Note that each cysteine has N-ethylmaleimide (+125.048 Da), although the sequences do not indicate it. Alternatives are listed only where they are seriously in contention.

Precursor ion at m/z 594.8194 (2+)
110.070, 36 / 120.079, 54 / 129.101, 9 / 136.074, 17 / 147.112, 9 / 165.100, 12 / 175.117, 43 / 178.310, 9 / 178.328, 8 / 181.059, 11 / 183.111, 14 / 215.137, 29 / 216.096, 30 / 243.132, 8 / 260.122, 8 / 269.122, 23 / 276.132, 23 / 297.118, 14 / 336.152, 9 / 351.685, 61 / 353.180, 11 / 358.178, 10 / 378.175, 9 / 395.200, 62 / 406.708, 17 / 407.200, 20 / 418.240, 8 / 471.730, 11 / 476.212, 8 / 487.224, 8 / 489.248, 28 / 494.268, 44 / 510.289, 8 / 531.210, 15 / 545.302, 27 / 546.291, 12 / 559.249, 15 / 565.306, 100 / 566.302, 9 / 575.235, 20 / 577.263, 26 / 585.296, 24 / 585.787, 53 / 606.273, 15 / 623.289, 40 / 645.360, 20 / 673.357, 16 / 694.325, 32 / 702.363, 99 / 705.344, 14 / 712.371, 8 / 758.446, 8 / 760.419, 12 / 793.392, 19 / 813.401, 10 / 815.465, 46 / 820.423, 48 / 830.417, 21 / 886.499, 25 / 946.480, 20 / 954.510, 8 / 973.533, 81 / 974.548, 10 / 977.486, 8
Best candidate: SQSAGLNLTAAR
Confidence in the match: very strong, 99%
Modifications: none
Chemical formula: C48H85N17O18
Mass error: -1.3 ppm
Bonds covered: 7 of 11
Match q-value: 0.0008
Neutral mass: 1187.624 Da
Order not fixed by the main ion series: S1-Q2, N7-L8, T9-A11
Interpreted peaks: 175.117 (y1), 216.096 (b2), 418.240 (y4), 645.360 (y6), 758.446 (y7), 815.465 (y8), 886.499 (y9), 973.533 (y10)

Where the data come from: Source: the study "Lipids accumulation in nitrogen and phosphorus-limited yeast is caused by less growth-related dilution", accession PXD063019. Species listed for the study: Yarrowia lipolytica and Rhodotorula toruloides. Sample details: strain: IFO0880; material: cells; method: label-free data-dependent acquisition, Orbitrap Fusion Lumos. Proteolytic enzyme: trypsin. Fragmented by HCD.